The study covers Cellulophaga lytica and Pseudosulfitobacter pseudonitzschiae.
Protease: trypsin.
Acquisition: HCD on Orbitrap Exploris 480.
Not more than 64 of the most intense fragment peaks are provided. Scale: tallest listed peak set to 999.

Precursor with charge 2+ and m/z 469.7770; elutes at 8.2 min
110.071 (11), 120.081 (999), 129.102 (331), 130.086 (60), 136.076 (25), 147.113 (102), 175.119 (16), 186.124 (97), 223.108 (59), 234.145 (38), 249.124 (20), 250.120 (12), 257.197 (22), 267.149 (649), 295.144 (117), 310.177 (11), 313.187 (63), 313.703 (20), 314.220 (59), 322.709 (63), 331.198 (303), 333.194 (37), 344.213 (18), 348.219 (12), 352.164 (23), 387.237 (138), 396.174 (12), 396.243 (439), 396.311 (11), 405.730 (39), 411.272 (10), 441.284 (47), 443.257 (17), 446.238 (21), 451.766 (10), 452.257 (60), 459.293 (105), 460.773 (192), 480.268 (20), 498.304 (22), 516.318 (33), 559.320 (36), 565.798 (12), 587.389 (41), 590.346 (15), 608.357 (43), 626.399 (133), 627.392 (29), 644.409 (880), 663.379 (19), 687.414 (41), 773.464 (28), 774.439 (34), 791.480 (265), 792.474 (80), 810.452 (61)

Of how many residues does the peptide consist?
8 residues long.

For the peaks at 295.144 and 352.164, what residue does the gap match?
Difference 57.020, in line with glycine (G) (residue mass 57.021).

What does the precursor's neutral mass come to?
937.539 Da, which is the difference m/z − 1.00728 multiplied by 2.

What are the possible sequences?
{"FFGKKPSK": "99%"}

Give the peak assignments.
immonium F at 120.081, y1-H2O at 129.102, y1-NH3 at 130.086, y1 at 147.113, int(GK) at 186.124, y2 at 234.145, int(KK) at 257.197, a2 at 267.149, b2 at 295.144, y3-H2O at 313.187, y6-H2O²⁺ at 313.703, int(GKK) at 314.220, y6²⁺ at 322.709, y3 at 331.198, int(FGK) at 333.194, b3 at 352.164, y7-H2O²⁺ at 387.237, y7²⁺ at 396.243, int(GKKP) at 411.272, y4-H2O at 441.284, y4 at 459.293, precursor-H2O²⁺ at 460.773, y5 at 587.389, b5-H2O at 590.346, b5 at 608.357, y6-H2O at 626.399, y6 at 644.409, y7-H2O at 773.464, y7 at 791.480

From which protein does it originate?
Chaperone protein DnaK (dnaK, F0RAD4, Cellulophaga lytica), residues 350 to 357.

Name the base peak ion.
The peak at m/z 120.081 is the ion immonium F, which here means the immonium ion of phenylalanine.